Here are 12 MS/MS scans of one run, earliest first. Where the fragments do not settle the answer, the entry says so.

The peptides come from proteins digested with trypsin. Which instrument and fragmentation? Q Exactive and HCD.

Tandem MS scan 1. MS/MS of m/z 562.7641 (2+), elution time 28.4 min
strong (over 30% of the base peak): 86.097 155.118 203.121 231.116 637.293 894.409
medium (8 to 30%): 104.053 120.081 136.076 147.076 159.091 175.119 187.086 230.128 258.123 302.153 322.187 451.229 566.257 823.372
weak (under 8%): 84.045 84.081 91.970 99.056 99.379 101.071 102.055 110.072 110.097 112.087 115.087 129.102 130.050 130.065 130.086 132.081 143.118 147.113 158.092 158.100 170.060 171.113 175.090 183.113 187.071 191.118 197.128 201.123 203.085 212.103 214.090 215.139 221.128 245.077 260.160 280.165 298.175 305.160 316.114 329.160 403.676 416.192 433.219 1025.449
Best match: VMAWADQ(deam)FR, probability 99%
Theoretical neutral mass: 1123.5121 Da
Explained intensity: 63%
What each peak is: 175.12 -> y1 +R, 322.19 -> y2 +F, 451.23 -> y3 +Q(deam), 566.26 -> y4 +D, 637.29 -> y5 +A, 823.37 -> y6 +W, 894.41 -> y7 +A, 1025.45 -> y8 +M, 231.12 -> b2 +VM, 302.15 -> b3 +A, 158.09 -> y1-NH3, 305.16 -> y2-NH3, 433.22 -> y3-H2O, 403.68 -> y6-NH3^2+, 203.12 -> a2, 175.09 -> int. MA-CO, 187.07 -> int. AD, 203.09 -> int. MA, 230.13 -> int. AW-CO, 245.08 -> int. DQ(deam), 258.12 -> int. AW, 316.11 -> int. ADQ(deam), 329.16 -> int. AWA, 104.05 -> imm M, 112.09 -> imm R-NH3, 120.08 -> imm F, 159.09 -> imm W

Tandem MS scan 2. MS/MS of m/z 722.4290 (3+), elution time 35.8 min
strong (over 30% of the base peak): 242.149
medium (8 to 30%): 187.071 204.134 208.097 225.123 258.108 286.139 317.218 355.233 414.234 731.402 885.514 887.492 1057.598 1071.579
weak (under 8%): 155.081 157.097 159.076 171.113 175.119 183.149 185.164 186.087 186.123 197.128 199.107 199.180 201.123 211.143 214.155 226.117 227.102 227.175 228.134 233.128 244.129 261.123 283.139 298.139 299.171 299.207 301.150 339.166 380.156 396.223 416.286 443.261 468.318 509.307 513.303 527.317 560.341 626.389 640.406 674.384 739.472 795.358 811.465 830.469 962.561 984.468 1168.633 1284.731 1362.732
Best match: LQIIGN(deam)KLVQGLGVGNGSVIGK, probability 80% or LQIIGNKLVQ(deam)GLGVGNGSVIGK, probability 5% or none of these, probability 15%
What each peak is, taking the likeliest candidate: 204.13 -> y2 +GK, 317.22 -> y3 +I, 416.29 -> y4 +V, 560.34 -> y6 +GS, 674.38 -> y7 +N, 731.40 -> y8 +G, 830.47 -> y9 +V, 887.49 -> y10 +G, 1057.60 -> y12 +GL, 1284.73 -> y14 +VQ, 962.56 -> y20^2+, 242.15 -> b2 +LQ, 355.23 -> b3 +I, 468.32 -> b4 +I, 186.12 -> y2-H2O, 299.21 -> y3-H2O, 1168.63 -> y13-NH3, 225.12 -> b2-NH3, 214.16 -> a2, 157.10 -> int. GV, 171.11 -> int. IG, 186.09 -> int. QG, 199.18 -> int. II-CO, 227.18 -> int. II, 228.13 -> int. VQ, 244.13 -> int. N(deam)K, 286.14 -> int. IGN(deam), 299.17 -> int. QGL, 301.15 -> int. GN(deam)K, 414.23 -> int. IGN(deam)K

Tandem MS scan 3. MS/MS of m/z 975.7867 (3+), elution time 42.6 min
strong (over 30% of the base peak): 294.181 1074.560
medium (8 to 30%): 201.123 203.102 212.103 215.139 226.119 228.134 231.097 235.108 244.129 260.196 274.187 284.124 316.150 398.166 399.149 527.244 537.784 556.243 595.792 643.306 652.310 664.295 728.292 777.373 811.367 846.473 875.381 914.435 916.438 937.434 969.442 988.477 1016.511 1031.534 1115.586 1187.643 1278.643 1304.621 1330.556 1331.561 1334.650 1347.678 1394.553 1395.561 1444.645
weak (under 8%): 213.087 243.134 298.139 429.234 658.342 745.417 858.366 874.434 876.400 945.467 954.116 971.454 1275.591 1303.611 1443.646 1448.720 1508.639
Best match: NPGEDKYAILSDILGDEDHLGDM(ox)DFK isolated at M+2, probability 90%
Theoretical neutral mass: 2922.3229 Da
Explained intensity: 46%
What each peak is: 294.18 -> y2 +FK, 556.24 -> y4 +M(ox)D, 728.29 -> y6 +GD, 1394.55 -> y12, 212.10 -> b2 +NP, 398.17 -> b4 +GE, 875.38 -> b8, 988.48 -> b9 +I, 1303.61 -> b12 +LSD, 652.31 -> b12^2+, 664.30 -> y6-CH4SO, 777.37 -> y7-CH4SO, 914.44 -> y8-CH4SO, 1330.56 -> y12-CH4SO, 1443.65 -> y13-CH4SO, 858.37 -> b8-NH3, 971.45 -> b9-NH3, 643.31 -> b12-H2O^2+, 969.44 -> precursor-NH3^3+, 284.12 -> int. PGE, 298.14 -> int. LSD-H2O, 316.15 -> int. LSD, 399.15 -> int. PGED, 429.23 -> int. ILSD, 527.24 -> int. PGEDK, 1304.62 -> b12 isotope, 1331.56 -> y12-CH4SO isotope, 1395.56 -> y12 isotope, 1444.65 -> y13-CH4SO isotope

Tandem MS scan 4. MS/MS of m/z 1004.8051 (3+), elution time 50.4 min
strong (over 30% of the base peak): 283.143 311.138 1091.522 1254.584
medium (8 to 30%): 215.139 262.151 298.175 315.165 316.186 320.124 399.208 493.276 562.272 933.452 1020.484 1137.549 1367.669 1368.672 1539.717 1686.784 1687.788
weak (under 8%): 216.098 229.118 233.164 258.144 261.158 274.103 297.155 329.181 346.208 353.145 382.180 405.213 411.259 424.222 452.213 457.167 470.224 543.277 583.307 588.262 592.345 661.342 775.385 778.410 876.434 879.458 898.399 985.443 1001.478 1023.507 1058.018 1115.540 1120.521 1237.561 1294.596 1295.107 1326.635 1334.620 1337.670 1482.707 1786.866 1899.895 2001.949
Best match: YFLGGSSADLTN(deam)VFGDIYASGTNVYHSR, probability 80% or none of these, probability 20%
What each peak is: 262.15 -> y2 +SR, 399.21 -> y3 +H, 562.27 -> y4 +Y, 661.34 -> y5 +V, 775.39 -> y6 +N, 876.43 -> y7 +T, 933.45 -> y8 +G, 1020.48 -> y9 +S, 1091.52 -> y10 +A, 1254.58 -> y11 +Y, 1367.67 -> y12 +I, 1482.71 -> y13 +D, 1539.72 -> y14 +G, 1686.78 -> y15 +F, 1001.48 -> y18^2+ +TN(deam)V, 1058.02 -> y19^2+ +L, 1295.11 -> y25^2+, 311.14 -> b2 +YF, 424.22 -> b3 +L, 898.40 -> b9, 382.18 -> y3-NH3, 1237.56 -> y11-NH3, 283.14 -> a2, 215.14 -> int. LT, 216.10 -> int. TN, 229.12 -> int. DL, 233.16 -> int. FL-CO, 261.16 -> int. FL, 274.10 -> int. SAD, 297.16 -> int. TNV-H2O, 315.17 -> int. TNV, 320.12 -> int. FGD, 1368.67 -> y12 isotope, 1687.79 -> y15 isotope

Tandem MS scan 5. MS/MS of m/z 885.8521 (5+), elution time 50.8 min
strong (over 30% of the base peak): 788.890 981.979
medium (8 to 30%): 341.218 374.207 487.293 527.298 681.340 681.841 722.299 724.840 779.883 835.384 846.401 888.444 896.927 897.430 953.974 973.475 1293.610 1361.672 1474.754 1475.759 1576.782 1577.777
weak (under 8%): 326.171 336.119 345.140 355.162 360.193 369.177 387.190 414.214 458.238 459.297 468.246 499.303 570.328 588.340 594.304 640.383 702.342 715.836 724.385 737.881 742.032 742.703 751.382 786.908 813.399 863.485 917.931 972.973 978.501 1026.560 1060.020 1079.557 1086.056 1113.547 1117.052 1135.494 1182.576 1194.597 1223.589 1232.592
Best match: LLNWIKEEYGDIPIYITENGVGLTDPGVEDTDRIFYHK isolated at M+2, probability 65% or LLNWIKEEYGDIPIYITEN(deam)GVGLTDPGVEDTDRIFYHK isolated at M+1, probability 20%
Deamidation and a 13C precursor both add about 1 Da.
What each peak is, taking the likeliest candidate: 594.30 -> y4, 863.49 -> y6 +RI, 1079.56 -> y8 +TD, 1194.60 -> y9 +D, 1576.78 -> y13, 788.89 -> y13^2+, 846.40 -> y14^2+ +D, 896.93 -> y15^2+ +T, 981.98 -> y17^2+ +GL, 1060.02 -> y19^2+ +GV, 1117.05 -> y20^2+ +N, 341.22 -> b3 +LLN, 527.30 -> b4 +W, 640.38 -> b5 +I, 1026.56 -> b8 +KEE, 1361.67 -> b11 +YGD, 681.34 -> b11^2+, 1474.75 -> b12 +I, 737.88 -> b12^2+, 779.88 -> y13-H2O^2+, 972.97 -> y17-H2O^2+, 973.48 -> y17-NH3^2+, 1223.59 -> y22-NH3^2+, 499.30 -> a4, 326.17 -> int. DIP, 336.12 -> int. YGD, 345.14 -> int. TEN, 369.18 -> int. DPGV, 374.21 -> int. PIY, 387.19 -> int. KEE, 414.21 -> int. LNW, 487.29 -> int. IPIY, 588.34 -> int. PIYIT, 681.84 -> b11^2+ isotope, 897.43 -> y15^2+ isotope, 1475.76 -> b12 isotope, 1577.78 -> y13 isotope

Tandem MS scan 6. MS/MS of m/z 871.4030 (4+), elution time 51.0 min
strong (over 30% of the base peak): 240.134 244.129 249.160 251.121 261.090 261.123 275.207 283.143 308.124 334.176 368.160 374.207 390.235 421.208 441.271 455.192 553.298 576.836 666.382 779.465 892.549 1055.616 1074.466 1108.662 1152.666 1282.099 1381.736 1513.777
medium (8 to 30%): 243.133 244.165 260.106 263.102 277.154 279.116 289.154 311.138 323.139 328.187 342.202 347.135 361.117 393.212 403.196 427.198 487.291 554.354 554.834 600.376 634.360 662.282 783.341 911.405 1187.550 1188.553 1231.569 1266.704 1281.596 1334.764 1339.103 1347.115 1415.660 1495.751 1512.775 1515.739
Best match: GYLSGYFMTDADKMEC(cam)VMDNPYILLYDKK isolated at M+2, probability 98%
Theoretical neutral mass: 3479.5798 Da
Explained intensity: 73%
What each peak is: 275.21 -> y2 +KK, 390.24 -> y3 +D, 553.30 -> y4 +Y, 277.15 -> y4^2+, 666.38 -> y5 +L, 779.47 -> y6 +L, 892.55 -> y7 +I, 1055.62 -> y8 +Y, 1152.67 -> y9 +P, 576.84 -> y9^2+, 1266.70 -> y10 +N, 1381.74 -> y11 +D, 1512.78 -> y12 +M, 1281.60 -> y21^2+, 1347.12 -> y22^2+ +M, 334.18 -> b3 +GYL, 421.21 -> b4 +S, 1495.75 -> y12-NH3, 403.20 -> b4-H2O, 393.21 -> a4, 244.13 -> int. DK, 251.12 -> int. FM-CO, 260.11 -> int. C(cam)V, 261.09 -> int. ME, 261.12 -> int. PY, 279.12 -> int. FM, 283.14 -> int. YF-CO, 308.12 -> int. SGY, 311.14 -> int. YF, 361.12 -> int. MDN, 368.16 -> int. GYF, 374.21 -> int. PYI, 455.19 -> int. SGYF, 487.29 -> int. PYIL, 600.38 -> int. PYILL, 1282.10 -> y21^2+ isotope, 1513.78 -> y12 isotope

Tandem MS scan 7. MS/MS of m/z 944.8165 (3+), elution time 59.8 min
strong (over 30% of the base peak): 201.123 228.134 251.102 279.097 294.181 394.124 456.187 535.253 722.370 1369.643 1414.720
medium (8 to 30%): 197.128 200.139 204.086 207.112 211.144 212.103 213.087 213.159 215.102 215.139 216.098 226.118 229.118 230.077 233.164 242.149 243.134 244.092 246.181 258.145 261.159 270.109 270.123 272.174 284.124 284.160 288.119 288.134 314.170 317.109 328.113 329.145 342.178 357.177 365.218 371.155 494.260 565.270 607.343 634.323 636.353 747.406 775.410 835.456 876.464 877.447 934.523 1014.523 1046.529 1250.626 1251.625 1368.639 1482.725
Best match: DYDVTPIHVDVNIVSNDVLDIEAFK isolated at M+2, probability 55% or DYDVTPIHVDVN(deam)IVSNDVLDIEAFK isolated at M+1, probability 30% or none of these, probability 15%
Deamidation and a 13C precursor both add about 1 Da.
What each peak is, taking the likeliest candidate: 294.18 -> y2 +FK, 365.22 -> y3 +A, 494.26 -> y4 +E, 607.34 -> y5 +I, 722.37 -> y6 +D, 835.46 -> y7 +L, 934.52 -> y8 +V, 1250.63 -> y11 +SND, 279.10 -> b2 +DY, 394.12 -> b3 +D, 1368.64 -> b12, 251.10 -> a2, 314.17 -> int. VDV, 317.11 -> int. SND, 329.15 -> int. DVN, 1251.63 -> y11 isotope, 1369.64 -> b12 isotope

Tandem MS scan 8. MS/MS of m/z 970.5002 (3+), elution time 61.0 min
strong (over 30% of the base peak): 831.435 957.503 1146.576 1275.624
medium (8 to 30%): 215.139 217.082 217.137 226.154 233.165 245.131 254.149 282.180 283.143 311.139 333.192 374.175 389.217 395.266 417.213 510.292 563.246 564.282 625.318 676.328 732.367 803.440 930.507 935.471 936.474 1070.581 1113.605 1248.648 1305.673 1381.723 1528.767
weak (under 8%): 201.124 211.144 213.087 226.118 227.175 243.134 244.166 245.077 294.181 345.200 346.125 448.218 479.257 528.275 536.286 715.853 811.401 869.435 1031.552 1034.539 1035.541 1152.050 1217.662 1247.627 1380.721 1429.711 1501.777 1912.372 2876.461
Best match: RLEEGFVVTDEPGVYFIPALIDDWK isolated at M+1, probability 99%
Theoretical neutral mass: 2907.4695 Da
Explained intensity: 73%
What each peak is: 333.19 -> y2 +WK, 448.22 -> y3 +D, 563.25 -> y4 +D, 676.33 -> y5 +I, 957.50 -> y8 +PAL, 479.26 -> y8^2+, 1070.58 -> y9 +I, 1217.66 -> y10 +F, 1380.72 -> y11 +Y, 528.28 -> b4, 732.37 -> b6 +GF, 831.44 -> b7 +V, 930.51 -> b8 +V, 1031.55 -> b9 +T, 1146.58 -> b10 +D, 1275.62 -> b11 +E, 1429.71 -> b13 +PG, 1528.77 -> b14 +V, 803.44 -> a7, 1247.63 -> a11, 201.12 -> int. VT, 211.14 -> int. IP, 215.14 -> int. LE-CO, 217.08 -> int. TD, 227.18 -> int. LI, 243.13 -> int. LE, 245.08 -> int. DE, 254.15 -> int. PGV, 282.18 -> int. IPA, 283.14 -> int. YF-CO, 311.14 -> int. YF, 346.13 -> int. TDE, 395.27 -> int. IPAL, 417.21 -> int. PGVY, 510.29 -> int. PALID, 564.28 -> int. PGVYF, 625.32 -> int. PALIDD, 1381.72 -> y11 isotope

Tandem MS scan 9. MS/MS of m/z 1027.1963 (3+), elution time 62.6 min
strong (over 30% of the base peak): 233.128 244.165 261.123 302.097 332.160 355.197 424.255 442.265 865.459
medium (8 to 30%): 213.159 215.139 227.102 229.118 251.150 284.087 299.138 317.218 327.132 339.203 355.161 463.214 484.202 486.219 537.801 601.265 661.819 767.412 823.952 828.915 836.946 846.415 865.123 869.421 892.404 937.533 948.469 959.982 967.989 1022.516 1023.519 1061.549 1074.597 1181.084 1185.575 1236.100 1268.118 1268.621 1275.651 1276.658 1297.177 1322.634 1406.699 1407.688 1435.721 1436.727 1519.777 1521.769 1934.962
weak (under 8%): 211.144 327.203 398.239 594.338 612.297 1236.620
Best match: IVPYAPIQM(ox)DPATMVLHYAQETFEGLK isolated at M+1, probability 85% or none of these, probability 15%
Theoretical neutral mass: 3077.5242 Da
Explained intensity: 14%
What each peak is: 317.22 -> y3 +GLK, 1022.52 -> y9, 1185.58 -> y10 +Y, 1322.63 -> y11 +H, 661.82 -> y11^2+, 1435.72 -> y12 +L, 1934.96 -> y17, 967.99 -> y17^2+, 1268.12 -> y22^2+, 213.16 -> b2 +IV, 1023.52 -> y9 isotope, 1268.62 -> y22^2+ isotope, 1436.73 -> y12 isotope

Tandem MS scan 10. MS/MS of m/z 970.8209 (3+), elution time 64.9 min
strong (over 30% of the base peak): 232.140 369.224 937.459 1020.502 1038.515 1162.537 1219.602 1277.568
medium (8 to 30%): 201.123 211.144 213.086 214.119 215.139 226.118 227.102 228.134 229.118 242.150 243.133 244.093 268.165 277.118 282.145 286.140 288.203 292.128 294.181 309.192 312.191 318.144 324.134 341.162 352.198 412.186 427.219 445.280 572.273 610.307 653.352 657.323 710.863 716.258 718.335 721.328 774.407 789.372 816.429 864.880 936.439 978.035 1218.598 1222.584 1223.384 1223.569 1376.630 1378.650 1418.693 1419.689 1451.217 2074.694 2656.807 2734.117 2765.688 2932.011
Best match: YPLTDYALTPTIAIVDPEFAMSMPPR isolated at M+1, probability 90%
Theoretical neutral mass: 2908.4391 Da
Explained intensity: 54%
Protein: Aldehyde-alcohol dehydrogenase (adhE, A0AAW4MWR8)
What each peak is: 369.22 -> y3 +PPR, 718.34 -> y6 +MSM, 789.37 -> y7 +A, 936.44 -> y8 +F, 1162.54 -> y10 +PE, 1277.57 -> y11 +D, 1376.63 -> y12 +V, 937.46 -> b8, 1038.52 -> b9 +T, 352.20 -> y3-NH3, 572.27 -> b5-H2O, 1020.50 -> b9-H2O, 1218.60 -> b11-H2O, 211.14 -> int. PL, 213.09 -> int. DP, 215.14 -> int. LT, 227.10 -> int. PE, 277.12 -> int. EF, 294.18 -> int. PLT-H2O, 312.19 -> int. PLT, 427.22 -> int. PLTD, 1219.60 -> b11-H2O isotope

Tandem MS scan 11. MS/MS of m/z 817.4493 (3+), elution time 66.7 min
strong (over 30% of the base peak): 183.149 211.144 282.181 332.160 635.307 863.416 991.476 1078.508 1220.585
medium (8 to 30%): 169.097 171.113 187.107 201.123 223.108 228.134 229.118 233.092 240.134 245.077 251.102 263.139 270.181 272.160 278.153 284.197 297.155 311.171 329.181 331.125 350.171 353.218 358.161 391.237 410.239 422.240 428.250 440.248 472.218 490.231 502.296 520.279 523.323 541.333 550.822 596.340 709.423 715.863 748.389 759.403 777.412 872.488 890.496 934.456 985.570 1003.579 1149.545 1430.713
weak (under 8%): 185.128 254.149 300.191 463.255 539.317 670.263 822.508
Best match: YSVLTAVGLLPIAASGADIDELMK isolated at M+3, probability 99%
Theoretical neutral mass: 2446.3029 Da
Explained intensity: 76%
What each peak is: 278.15 -> y2 +MK, 391.24 -> y3 +L, 520.28 -> y4 +E, 635.31 -> y5 +D, 748.39 -> y6 +I, 863.42 -> y7 +D, 934.46 -> y8 +A, 991.48 -> y9 +G, 1078.51 -> y10 +S, 1149.55 -> y11 +A, 1220.59 -> y12 +A, 1430.71 -> y14 +PI, 715.86 -> y14^2+, 251.10 -> b2 +YS, 350.17 -> b3 +V, 463.26 -> b4 +L, 233.09 -> b2-H2O, 332.16 -> b3-H2O, 223.11 -> a2, 169.10 -> int. SV-H2O, 171.11 -> int. AV, 183.15 -> int. LP-CO, 185.13 -> int. IA, 187.11 -> int. SV, 201.12 -> int. DI-CO, 211.14 -> int. LP, 228.13 -> int. AVG, 229.12 -> int. DI, 245.08 -> int. DE, 254.15 -> int. TAV-H2O, 270.18 -> int. VGL, 272.16 -> int. TAV, 282.18 -> int. PIA, 284.20 -> int. GLL, 300.19 -> int. SVL, 329.18 -> int. TAVG, 331.13 -> int. SGAD, 353.22 -> int. PIAA, 358.16 -> int. IDE, 440.25 -> int. PIAAS

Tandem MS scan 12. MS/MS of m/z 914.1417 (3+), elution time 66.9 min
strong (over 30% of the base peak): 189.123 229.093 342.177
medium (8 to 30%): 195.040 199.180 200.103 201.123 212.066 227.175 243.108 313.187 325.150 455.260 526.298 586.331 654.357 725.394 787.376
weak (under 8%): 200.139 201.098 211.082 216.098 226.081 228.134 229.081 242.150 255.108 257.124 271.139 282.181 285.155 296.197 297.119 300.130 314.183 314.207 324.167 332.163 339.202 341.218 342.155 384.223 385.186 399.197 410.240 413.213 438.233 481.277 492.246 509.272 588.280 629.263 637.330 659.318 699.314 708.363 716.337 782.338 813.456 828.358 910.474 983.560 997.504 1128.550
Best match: NNILAQAGQSM(ox)LAQANQSNQGVLQLL, probability 90%
Theoretical neutral mass: 2739.3974 Da
Explained intensity: 70%
Termini: one end was not made by the enzyme
What each peak is: 229.09 -> b2 +NN, 342.18 -> b3 +I, 455.26 -> b4 +L, 526.30 -> b5 +A, 654.36 -> b6 +Q, 725.39 -> b7 +A, 910.47 -> b9 +GQ, 997.50 -> b10 +S, 227.18 -> y2-H2O, 211.08 -> b2-H2O, 212.07 -> b2-NH3, 324.17 -> b3-H2O, 325.15 -> b3-NH3, 438.23 -> b4-NH3, 509.27 -> b5-NH3, 637.33 -> b6-NH3, 708.36 -> b7-NH3, 201.10 -> a2, 314.18 -> a3, 200.10 -> int. AQ, 200.14 -> int. NI-CO, 216.10 -> int. QS, 228.13 -> int. NI, 242.15 -> int. LQ, 243.11 -> int. NQ, 257.12 -> int. QAG, 271.14 -> int. AQA, 285.16 -> int. QGV, 300.13 -> int. NQG, 313.19 -> int. LAQ, 332.16 -> int. M(ox)LA, 341.22 -> int. NIL, 384.22 -> int. LAQA, 399.20 -> int. NQGV